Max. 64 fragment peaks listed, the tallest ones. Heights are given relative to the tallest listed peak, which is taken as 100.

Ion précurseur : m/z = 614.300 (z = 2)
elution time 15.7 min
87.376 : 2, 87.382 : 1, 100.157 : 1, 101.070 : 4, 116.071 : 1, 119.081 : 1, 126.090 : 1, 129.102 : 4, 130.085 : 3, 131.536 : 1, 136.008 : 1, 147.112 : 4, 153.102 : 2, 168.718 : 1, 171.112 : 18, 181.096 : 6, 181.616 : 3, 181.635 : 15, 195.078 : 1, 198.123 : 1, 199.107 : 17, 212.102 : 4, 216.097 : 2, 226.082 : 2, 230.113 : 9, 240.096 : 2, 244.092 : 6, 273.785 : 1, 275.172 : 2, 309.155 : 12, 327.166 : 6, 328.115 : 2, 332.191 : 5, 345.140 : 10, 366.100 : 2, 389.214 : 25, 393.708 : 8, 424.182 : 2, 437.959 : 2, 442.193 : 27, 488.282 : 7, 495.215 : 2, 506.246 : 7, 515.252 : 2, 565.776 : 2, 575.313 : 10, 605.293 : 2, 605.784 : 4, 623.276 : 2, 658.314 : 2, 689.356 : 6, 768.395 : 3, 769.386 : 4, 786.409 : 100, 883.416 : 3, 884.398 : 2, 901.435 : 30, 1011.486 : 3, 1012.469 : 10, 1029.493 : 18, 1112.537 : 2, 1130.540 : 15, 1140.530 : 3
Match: PTQDPNSVGGGAK
Match probability: 99%
Mods: none
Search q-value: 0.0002
Protein: 26S proteasome non-ATPase regulatory subunit 2 homolog A (RPN1A, Q9SIV2)
Residues: 3-15
Neutral mass: 1226.585 Da
Order not fixed by the main ion series: G11-A12
Peak identities:
| m/z | ion |
|---|---|
| 101.070 | imm. Q |
| 129.102 | y1-18 |
| 130.085 | y1-17 |
| 147.112 | y1 |
| 171.112 | a2 |
| 181.096 | b2-18 |
| 199.107 | b2 |
| 212.102 | internal-PN |
| 216.097 | internal-QD-28 |
| 230.113 | internal-TQ |
| 244.092 | internal-QD |
| 275.172 | y3 |
| 309.155 | b3-18 |
| 327.166 | b3 |
| 332.191 | y4 |
| 345.140 | internal-TQD |
| 389.214 | y5 |
| 393.708 | y9^2 |
| 424.182 | b4-18 |
| 442.193 | b4 |
| 488.282 | y6 |
| 506.246 | y11-18^2 |
| 515.252 | y11^2 |
| 565.776 | y12^2 |
| 575.313 | y7 |
| 605.293 | parent-18^2 |
| 605.784 | parent-17^2 |
| 689.356 | y8 |
| 768.395 | y9-18 |
| 769.386 | y9-17 |
| 786.409 | y9 |
| 901.435 | y10 |
| 1011.486 | y11-18 |
| 1012.469 | y11-17 |
| 1029.493 | y11 |
| 1112.537 | y12-18 |
| 1130.540 | y12 |

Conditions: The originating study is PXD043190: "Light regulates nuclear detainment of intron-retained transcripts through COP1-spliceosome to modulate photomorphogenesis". Sample origin: Arabidopsis thaliana. Conditions of this sample: genotype: DCS2 overexpression (YFP tag); treatment: immunoprecipitation bait DCS2 (YFP tag). Digested with trypsin. Instrument used: Orbitrap Fusion. Fragmentation used: HCD.